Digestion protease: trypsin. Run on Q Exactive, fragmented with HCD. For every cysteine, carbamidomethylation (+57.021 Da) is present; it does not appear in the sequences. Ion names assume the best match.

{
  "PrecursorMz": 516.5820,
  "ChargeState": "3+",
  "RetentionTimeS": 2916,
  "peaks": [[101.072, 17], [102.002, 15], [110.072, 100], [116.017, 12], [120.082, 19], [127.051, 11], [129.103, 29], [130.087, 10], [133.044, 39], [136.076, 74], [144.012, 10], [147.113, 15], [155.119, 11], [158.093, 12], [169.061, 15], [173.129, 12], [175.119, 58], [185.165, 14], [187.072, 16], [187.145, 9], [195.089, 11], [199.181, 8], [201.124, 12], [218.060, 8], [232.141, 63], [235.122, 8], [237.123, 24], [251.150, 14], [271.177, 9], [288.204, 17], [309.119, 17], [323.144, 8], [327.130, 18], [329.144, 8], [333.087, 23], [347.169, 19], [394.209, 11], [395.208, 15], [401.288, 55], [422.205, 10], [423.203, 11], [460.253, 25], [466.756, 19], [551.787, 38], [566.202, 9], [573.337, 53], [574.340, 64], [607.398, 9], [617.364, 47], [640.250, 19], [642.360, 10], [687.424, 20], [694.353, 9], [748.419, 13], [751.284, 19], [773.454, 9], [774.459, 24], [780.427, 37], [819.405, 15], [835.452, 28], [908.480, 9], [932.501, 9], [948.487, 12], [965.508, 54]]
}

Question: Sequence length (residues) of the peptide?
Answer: Residue count: 13.

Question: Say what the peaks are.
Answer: imm Q 101.072, imm H 110.072, a1 133.044, imm Y 136.076, y1-NH3 158.093, y1 175.119, int(HG) 195.089, b2 218.060, int(IH) 251.150, y2-NH3 271.177, y2 288.204, int(HGQ) 323.144, b3 333.087, y3 401.288, int(GDIH) 423.203, y9^2 551.787, y5 617.364, b6 640.250, y12^2 694.353, b7-NH3 751.284, y6 780.427, y7 908.480, y8-NH3 948.487, y8 965.508

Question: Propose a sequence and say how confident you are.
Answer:
  CGDIHGQYTDLLR (0.99)

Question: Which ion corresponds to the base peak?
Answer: m/z 110.072 represents imm H, namely the immonium ion of histidine.

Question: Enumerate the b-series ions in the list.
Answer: b2, b3 and b6.